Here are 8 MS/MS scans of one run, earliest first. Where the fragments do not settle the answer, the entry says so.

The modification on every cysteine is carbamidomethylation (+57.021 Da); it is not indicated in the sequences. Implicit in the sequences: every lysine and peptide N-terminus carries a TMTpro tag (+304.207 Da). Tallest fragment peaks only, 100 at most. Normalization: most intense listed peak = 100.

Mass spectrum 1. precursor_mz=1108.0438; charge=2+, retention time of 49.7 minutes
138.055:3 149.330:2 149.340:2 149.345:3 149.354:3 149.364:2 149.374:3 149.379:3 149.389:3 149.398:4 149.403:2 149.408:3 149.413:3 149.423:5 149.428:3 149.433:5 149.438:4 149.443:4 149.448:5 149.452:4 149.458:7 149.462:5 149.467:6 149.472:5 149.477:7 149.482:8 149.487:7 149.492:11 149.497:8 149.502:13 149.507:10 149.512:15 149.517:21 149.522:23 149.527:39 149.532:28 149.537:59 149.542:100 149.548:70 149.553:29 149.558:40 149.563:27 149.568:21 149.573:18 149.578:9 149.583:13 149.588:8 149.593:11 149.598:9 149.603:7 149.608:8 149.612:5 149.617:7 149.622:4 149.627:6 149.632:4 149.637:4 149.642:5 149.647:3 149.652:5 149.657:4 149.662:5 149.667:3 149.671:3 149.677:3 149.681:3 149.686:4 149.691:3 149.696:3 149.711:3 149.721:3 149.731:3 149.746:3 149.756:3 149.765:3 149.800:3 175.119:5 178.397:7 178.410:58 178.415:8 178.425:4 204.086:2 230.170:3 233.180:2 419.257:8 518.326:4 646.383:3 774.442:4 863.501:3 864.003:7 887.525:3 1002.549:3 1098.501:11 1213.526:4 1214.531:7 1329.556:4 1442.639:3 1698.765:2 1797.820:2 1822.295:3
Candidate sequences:
1) NVQQIDDGWMYGTVER | 65%
Precursor neutral mass: 2214.073 Da
Peak identities:
  175.119 y1
  419.257 b1
  518.326 b2
  646.383 b3
  774.442 b4
  887.525 b5
  1002.549 b6
  1098.501 y9
  1213.526 y10

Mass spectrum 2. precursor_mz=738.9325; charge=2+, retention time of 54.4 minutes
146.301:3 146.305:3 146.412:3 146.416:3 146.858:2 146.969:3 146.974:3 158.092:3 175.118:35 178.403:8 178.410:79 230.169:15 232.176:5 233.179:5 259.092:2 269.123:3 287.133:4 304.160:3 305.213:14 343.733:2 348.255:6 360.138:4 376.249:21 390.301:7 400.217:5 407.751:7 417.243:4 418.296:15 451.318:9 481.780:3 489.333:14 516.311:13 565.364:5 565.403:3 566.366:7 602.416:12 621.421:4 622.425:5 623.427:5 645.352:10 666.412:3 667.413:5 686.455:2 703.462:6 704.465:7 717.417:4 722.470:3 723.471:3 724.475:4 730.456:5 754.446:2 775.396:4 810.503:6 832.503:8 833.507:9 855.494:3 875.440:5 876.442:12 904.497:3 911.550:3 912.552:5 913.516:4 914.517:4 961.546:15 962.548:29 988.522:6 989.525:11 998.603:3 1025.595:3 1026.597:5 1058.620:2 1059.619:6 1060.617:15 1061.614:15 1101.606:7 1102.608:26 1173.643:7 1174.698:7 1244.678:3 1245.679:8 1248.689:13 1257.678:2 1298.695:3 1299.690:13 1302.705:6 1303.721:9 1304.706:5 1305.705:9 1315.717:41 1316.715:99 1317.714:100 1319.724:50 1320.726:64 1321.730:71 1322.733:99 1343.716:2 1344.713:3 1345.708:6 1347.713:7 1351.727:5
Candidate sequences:
1) ALLTEEVLER | 99%
Formula: C59[13C]7H114N14[15N]2O21 | Precursor neutral mass: 1475.850 Da
Peak identities:
  158.092 y1-NH3
  175.118 y1
  287.133 y2-NH3
  304.160 y2
  305.213 cleaved tag
  348.255 a1
  376.249 b1
  400.217 y3-NH3
  417.243 y3
  489.333 b2
  516.311 y4
  602.416 b3
  645.352 y5
  703.462 b4
  832.503 b5
  875.440 y7
  961.546 b6
  988.522 y8
  1060.617 b7
  1061.614 b7 13C
  1101.606 y9

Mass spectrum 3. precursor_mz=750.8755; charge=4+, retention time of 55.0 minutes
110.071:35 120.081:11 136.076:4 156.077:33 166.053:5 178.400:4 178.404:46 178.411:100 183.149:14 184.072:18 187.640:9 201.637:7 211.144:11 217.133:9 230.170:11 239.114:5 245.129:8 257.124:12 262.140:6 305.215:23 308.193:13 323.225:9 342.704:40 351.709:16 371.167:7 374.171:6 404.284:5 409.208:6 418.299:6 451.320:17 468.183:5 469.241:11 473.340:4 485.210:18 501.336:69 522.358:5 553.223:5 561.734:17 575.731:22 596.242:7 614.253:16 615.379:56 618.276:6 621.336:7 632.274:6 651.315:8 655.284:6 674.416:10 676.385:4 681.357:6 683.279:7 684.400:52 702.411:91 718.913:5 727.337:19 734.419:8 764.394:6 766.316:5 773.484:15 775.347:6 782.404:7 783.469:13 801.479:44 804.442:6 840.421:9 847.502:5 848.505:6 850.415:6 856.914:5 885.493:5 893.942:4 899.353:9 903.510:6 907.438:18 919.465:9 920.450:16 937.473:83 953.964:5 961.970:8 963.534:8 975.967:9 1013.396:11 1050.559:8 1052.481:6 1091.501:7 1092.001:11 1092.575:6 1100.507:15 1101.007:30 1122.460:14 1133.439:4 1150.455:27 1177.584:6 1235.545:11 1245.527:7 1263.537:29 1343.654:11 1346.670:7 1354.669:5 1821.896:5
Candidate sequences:
1) PVNSVPFEDGHTDNHLPLLENNTH | 99%
Formula: C125[13C]7H199N35[15N]2O43 | Precursor neutral mass: 2999.473 Da
Peak identities:
  110.071 imm(H)
  120.081 imm(F)
  156.077 y1
  183.149 internal LP-CO
  211.144 internal LP
  217.133 internal PF-CO
  239.114 y2-H2O
  245.129 internal PF
  257.124 y2
  305.215 cleaved tag
  371.167 y3
  374.171 internal PFE
  468.183 y4-NH3
  469.241 y8^2+
  473.340 a2
  485.210 y4
  501.336 b2
  596.242 y5-H2O
  614.253 y5
  615.379 b3
  674.416 a4
  681.357 internal PLLENN
  683.279 internal PFEDGH
  684.400 b4-H2O
  702.411 b4
  727.337 y6
  773.484 a5
  783.469 b5-H2O
  801.479 b5
  840.421 y7
  850.415 b13^2+
  907.438 b14^2+
  919.465 y8-H2O
  920.450 y8-NH3
  937.473 y8
  975.967 b15^2+
  1050.559 y9
  1091.501 y19-H2O^2+
  1092.001 y19-NH3^2+
  1100.507 y19^2+
  1101.007 y19^2+ 13C

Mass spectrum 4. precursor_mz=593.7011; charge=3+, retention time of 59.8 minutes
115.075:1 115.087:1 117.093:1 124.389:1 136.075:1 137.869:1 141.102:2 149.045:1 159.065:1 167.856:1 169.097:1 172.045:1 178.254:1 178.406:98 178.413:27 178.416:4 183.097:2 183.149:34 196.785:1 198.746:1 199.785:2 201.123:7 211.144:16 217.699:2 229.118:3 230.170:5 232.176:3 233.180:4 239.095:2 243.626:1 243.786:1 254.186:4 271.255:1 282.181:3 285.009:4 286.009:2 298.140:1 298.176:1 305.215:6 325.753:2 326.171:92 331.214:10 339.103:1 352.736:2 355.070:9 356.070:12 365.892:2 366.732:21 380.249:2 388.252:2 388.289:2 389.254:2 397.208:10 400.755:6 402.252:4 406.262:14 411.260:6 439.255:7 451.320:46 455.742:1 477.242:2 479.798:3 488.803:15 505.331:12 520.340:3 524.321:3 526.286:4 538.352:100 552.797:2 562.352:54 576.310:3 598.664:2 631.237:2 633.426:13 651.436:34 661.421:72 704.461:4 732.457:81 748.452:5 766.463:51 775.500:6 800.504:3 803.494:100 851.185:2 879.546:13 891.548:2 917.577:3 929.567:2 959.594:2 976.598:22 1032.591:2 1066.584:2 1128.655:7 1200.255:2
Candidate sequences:
1) TVGVAAPLDLSK | 99%
Formula: C68[13C]14H141N15[15N]4O23 | Precursor neutral mass: 1778.081 Da
Peak identities:
  141.102 internal AP-CO
  169.097 internal AP
  183.149 internal PL-CO
  201.123 internal LS
  211.144 internal PL
  229.118 internal LD
  282.181 internal APL
  305.215 cleaved tag
  326.171 internal PLD
  397.208 internal APLD
  406.262 b1
  439.255 internal PLDL
  451.320 y1
  479.798 y6-H2O^2+
  488.803 y6^2+
  505.331 b2
  520.340 y2-H2O
  524.321 y7^2+
  526.286 internal PLDLS
  538.352 y2
  562.352 b3
  633.426 y3-H2O
  651.436 y3
  661.421 b4
  704.461 a5
  732.457 b5
  748.452 y4-H2O
  766.463 y4
  775.500 a6
  803.494 b6
  879.546 y5
  976.598 y6
  1128.655 b9

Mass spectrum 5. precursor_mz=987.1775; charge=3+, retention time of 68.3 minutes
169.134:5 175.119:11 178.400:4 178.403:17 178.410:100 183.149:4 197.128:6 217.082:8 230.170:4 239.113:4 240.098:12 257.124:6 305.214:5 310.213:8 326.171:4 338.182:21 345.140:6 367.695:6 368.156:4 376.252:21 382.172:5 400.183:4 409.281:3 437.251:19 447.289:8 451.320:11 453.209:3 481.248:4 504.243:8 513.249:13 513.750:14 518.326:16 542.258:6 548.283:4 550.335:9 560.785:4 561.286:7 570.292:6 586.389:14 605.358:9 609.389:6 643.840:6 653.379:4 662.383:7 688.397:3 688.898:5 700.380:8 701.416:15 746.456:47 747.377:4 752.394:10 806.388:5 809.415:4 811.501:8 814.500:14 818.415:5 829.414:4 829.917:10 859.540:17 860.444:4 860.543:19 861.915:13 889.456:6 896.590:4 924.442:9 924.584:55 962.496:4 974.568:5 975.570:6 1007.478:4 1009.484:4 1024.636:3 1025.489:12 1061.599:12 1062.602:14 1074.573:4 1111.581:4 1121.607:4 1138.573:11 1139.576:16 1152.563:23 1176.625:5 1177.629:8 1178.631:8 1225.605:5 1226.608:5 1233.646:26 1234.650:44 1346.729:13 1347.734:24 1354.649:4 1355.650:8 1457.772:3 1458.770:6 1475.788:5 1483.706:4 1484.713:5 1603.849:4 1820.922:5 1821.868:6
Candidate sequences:
1) AAASM(+15.99)GDTLSEQQLGDSDIPVIVYR via the M+3 peak | 75%
2) AAASM(+15.99)GDTLSEQQ(+0.98)LGDSDIPVIVYR via the M+2 peak | 10%
Either deamidation, or the instrument picked a heavier isotope.
Precursor neutral mass: 2958.511 Da (M+3 peak)
Peak identities (best match):
  175.119 y1
  305.214 cleaved tag
  310.213 internal IPV
  326.171 internal DIP
  338.182 y2
  345.140 internal SEQ
  376.252 b1
  409.281 internal PVIV
  437.251 y3
  447.289 b2
  518.326 b3
  550.335 y4
  605.358 b4
  688.397 b5-CH4SO
  746.456 y6
  752.394 b5
  809.415 b6
  859.540 y7
  860.444 b7-CH4SO
  860.543 y7 13C
  924.442 b7
  974.568 y8
  975.570 y8 13C
  1007.478 b8-H2O
  1025.489 b8
  1061.599 y9
  1062.602 y9 13C
  1074.573 b9-CH4SO
  1138.573 b9
  1139.576 b9 13C
  1176.625 y10
  1177.629 y10 13C
  1178.631 y10 13C2
  1225.605 b10
  1226.608 b10 13C
  1233.646 y11
  1234.650 y11 13C
  1346.729 y12
  1347.734 y12 13C
  1354.649 b11
  1355.650 b11 13C
  1457.772 y13-NH3
  1458.770 y13-NH3 13C

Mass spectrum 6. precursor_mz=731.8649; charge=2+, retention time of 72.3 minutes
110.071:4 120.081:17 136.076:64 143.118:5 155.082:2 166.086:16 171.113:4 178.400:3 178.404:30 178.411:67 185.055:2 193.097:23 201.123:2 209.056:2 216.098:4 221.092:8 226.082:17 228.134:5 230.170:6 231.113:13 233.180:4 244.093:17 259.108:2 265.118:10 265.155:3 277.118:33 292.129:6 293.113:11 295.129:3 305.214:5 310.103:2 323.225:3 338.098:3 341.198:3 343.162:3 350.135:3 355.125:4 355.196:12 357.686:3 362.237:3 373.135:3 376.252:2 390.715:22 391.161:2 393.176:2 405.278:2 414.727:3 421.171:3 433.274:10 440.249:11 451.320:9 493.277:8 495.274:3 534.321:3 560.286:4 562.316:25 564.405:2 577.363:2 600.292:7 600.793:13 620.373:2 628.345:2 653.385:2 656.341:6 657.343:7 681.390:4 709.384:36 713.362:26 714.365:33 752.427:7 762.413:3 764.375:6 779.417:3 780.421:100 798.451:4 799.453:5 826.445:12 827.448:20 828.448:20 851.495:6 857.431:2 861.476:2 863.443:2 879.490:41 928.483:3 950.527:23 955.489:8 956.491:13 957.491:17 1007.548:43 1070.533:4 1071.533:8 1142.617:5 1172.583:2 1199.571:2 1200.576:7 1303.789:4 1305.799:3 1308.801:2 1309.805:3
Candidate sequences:
1) GMYGIENEVF | 85%
Formula: C60[13C]7H100N12[15N]2O20S | Precursor neutral mass: 1461.715 Da
Peak identities:
  120.081 imm(F)
  136.076 imm(Y)
  166.086 y1
  265.155 y2
  305.214 cleaved tag
  362.237 b1
  493.277 b2
  628.345 a3
  656.341 b3
  713.362 b4
  798.451 a5
  826.445 b5
  955.489 b6

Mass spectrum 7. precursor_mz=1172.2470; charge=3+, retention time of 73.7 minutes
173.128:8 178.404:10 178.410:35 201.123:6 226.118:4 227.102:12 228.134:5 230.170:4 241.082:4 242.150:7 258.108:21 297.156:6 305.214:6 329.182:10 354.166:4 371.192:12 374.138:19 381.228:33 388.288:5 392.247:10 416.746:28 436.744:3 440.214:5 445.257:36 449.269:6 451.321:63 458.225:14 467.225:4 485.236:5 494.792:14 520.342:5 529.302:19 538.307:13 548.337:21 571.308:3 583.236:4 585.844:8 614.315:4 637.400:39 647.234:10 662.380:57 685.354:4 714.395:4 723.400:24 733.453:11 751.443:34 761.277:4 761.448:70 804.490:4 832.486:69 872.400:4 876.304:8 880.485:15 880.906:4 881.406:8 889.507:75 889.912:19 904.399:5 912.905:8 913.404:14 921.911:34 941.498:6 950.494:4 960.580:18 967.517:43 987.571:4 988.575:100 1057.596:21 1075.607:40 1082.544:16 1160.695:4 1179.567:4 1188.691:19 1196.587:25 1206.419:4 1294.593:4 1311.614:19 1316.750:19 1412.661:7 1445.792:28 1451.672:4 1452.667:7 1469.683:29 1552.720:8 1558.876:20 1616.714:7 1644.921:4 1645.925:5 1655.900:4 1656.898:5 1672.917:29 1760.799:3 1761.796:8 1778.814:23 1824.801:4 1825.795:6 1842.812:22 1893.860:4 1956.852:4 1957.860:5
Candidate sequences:
1) TQGAVARM(+15.99)QEDRDGSCSTVGGVGYGDSK via the M+2 peak | 55%
Precursor neutral mass: 3513.719 Da (M+2 peak)
Peak identities:
  228.134 internal GAV
  242.150 internal AVA
  305.214 cleaved tag
  451.321 y1
  520.342 y2-H2O
  662.380 b4
  733.453 a5
  761.448 b5
  804.490 a6
  832.486 b6
  1311.614 b23-H2O^2+

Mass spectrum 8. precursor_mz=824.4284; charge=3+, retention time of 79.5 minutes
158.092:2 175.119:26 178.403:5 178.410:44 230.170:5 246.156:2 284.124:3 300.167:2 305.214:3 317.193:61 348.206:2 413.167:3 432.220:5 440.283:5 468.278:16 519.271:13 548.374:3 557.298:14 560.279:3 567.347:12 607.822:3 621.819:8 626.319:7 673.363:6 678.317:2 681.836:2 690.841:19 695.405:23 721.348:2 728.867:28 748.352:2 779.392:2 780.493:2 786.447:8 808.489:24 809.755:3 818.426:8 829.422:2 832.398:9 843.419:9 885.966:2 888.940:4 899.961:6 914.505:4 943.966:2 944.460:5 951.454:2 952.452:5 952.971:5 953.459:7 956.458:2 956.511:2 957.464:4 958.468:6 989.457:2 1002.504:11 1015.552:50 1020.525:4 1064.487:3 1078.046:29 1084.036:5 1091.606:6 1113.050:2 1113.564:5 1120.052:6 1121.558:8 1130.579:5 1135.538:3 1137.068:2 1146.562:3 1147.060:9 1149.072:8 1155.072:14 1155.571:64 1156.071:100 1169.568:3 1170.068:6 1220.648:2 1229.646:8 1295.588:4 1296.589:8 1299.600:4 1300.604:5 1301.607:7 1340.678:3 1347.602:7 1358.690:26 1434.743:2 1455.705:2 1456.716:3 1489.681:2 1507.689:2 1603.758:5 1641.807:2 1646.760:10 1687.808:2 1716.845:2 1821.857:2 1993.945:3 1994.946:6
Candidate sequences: none found
Precursor neutral mass: 2470.263 Da

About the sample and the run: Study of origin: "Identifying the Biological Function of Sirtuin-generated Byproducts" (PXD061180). The sample originates from Homo sapiens. Conditions of this sample: strain: HCT116; material: cell lysate; extract: soluble fraction after 48-58 °C heat gradient; multiplexed treatments: water control, O-acetyl-ADP-ribose, ADP-ribose, nicotinamide, NAD, AMP (1 mM each). Digestion of the proteins employed trypsin. Instrument: Orbitrap Fusion Lumos, HCD.